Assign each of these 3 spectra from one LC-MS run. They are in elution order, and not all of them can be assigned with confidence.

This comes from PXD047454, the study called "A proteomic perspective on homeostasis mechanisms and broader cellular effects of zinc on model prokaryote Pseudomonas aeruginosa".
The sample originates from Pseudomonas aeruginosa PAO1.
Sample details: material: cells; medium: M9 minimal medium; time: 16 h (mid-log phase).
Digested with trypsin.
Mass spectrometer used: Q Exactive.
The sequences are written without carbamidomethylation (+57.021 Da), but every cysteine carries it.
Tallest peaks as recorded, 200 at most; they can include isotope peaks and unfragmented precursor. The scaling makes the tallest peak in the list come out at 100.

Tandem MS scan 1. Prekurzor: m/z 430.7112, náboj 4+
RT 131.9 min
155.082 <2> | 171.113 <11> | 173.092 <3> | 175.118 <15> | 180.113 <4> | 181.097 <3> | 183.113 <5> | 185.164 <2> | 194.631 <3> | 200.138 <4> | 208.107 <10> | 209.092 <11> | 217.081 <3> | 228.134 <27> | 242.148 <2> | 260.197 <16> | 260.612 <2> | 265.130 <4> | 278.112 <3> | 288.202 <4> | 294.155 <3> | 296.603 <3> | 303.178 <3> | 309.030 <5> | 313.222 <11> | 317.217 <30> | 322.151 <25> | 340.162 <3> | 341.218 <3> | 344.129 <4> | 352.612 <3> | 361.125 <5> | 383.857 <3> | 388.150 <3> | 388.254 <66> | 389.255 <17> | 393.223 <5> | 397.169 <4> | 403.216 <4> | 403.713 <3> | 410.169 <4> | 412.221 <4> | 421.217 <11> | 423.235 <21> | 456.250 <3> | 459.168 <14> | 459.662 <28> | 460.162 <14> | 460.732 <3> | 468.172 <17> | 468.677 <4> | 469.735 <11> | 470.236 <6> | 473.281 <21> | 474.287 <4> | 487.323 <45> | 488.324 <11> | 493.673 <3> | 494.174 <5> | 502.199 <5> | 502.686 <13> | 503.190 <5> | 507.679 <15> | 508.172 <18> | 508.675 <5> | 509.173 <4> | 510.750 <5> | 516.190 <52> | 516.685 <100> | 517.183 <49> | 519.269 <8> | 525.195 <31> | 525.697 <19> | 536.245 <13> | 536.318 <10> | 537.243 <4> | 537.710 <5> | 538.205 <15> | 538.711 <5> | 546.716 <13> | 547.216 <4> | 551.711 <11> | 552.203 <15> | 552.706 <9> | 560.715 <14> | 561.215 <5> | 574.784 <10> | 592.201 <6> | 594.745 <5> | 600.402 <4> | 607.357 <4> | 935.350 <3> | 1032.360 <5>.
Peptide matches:
* QPGGVDEVDNALVAGIK with a potassium ion in place of a proton (+37.956 Da); the site is not settled, probability 90%
Ions assigned: 260.197 (y2 +IK), 317.217 (y3 +G), 388.254 (y4 +A), 194.631 (y4²⁺), 487.323 (y5 +V), 600.402 (y6 +L), 469.735 (y9²⁺ +D[+37.9559]NA), 519.269 (y10²⁺ +V), 340.162 (b4), 935.350 (b9), 460.732 (y9-H2O²⁺), 574.784 (y11-H2O²⁺), 208.107 (b2-H2O), 209.092 (b2-NH3), 265.130 (b3-H2O), 322.151 (b4-H2O), 421.217 (b5-H2O), 536.245 (b6-H2O), 1032.360 (b10-NH3), 228.134 (internal VAG), 242.148 (internal AGI), 341.218 (internal LVAG), 389.255 (y4 13C), 470.236 (y9²⁺ 13C), 488.324 (y5 13C)

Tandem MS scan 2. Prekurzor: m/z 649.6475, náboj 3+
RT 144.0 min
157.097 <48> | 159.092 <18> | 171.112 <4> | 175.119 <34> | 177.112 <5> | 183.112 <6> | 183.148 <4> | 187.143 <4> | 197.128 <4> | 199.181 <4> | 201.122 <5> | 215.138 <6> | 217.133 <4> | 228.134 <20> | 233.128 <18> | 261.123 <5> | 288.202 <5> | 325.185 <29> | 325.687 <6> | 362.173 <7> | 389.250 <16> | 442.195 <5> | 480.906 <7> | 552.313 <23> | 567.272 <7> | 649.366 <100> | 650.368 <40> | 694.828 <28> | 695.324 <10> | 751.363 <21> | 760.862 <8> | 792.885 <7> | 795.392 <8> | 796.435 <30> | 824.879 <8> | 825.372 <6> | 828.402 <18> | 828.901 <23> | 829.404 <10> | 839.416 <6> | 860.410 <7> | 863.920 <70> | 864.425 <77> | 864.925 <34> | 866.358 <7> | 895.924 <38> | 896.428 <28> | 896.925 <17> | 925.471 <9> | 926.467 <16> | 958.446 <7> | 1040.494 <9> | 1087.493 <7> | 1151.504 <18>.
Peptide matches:
* GVAAM[+15.9949]LPTQDEFPYTIR with a sodium ion in place of a proton (+21.982 Da) (unlocalised), probability 90%
Ions assigned: 175.119 (y1 +R), 288.202 (y2 +I), 389.250 (y3 +T), 552.313 (y4 +Y), 325.185 (y5²⁺ +P), 796.435 (y6 +F), 925.471 (y7 +E), 694.828 (y11²⁺), 751.363 (y12²⁺ +L), 824.879 (y13²⁺ +M[+15.9949]), 860.410 (y14²⁺ +A), 895.924 (y15²⁺ +A), 157.097 (b2 +GV), 228.134 (b3 +A), 1151.504 (b11), 792.885 (y13-CH4SO²⁺), 828.402 (y14-CH4SO²⁺), 863.920 (y15-CH4SO²⁺), 171.112 (internal VA), 187.143 (internal TI-CO), 197.128 (internal TI-H2O), 215.138 (internal TI), 233.128 (internal PY-CO), 261.123 (internal PY), 362.173 (internal PYT), 325.687 (y5²⁺ 13C), 695.324 (y11²⁺ 13C), 828.901 (y14-CH4SO²⁺ 13C), 829.404 (y14-CH4SO²⁺ 13C2), 864.425 (y15-CH4SO²⁺ 13C), 864.925 (y15-CH4SO²⁺ 13C2), 896.428 (y15²⁺ 13C), 896.925 (y15²⁺ 13C2)

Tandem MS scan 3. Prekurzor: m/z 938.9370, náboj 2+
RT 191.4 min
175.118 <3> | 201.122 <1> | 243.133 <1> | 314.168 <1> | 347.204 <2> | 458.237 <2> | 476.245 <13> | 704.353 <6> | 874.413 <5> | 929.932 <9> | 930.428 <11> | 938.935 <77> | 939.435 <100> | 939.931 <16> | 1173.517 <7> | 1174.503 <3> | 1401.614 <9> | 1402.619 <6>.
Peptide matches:
* ELAAFAQFASDLDEATR with a sodium ion in place of a proton (+21.982 Da); the site is not settled, probability 40%
Ions assigned: 175.118 (y1 +R), 347.204 (y3 +AT), 476.245 (y4 +E), 704.353 (y6 +LD), 874.413 (y16²⁺), 243.133 (b2 +EL), 314.168 (b3 +A), 1173.517 (b11), 1401.614 (b13 +LD), 458.237 (y4-H2O), 929.932 (prec-H2O²⁺), 930.428 (prec-NH3²⁺), 938.935 (prec²⁺), 939.435 (prec²⁺ 13C), 939.931 (prec²⁺ 13C2), 1402.619 (b13 13C)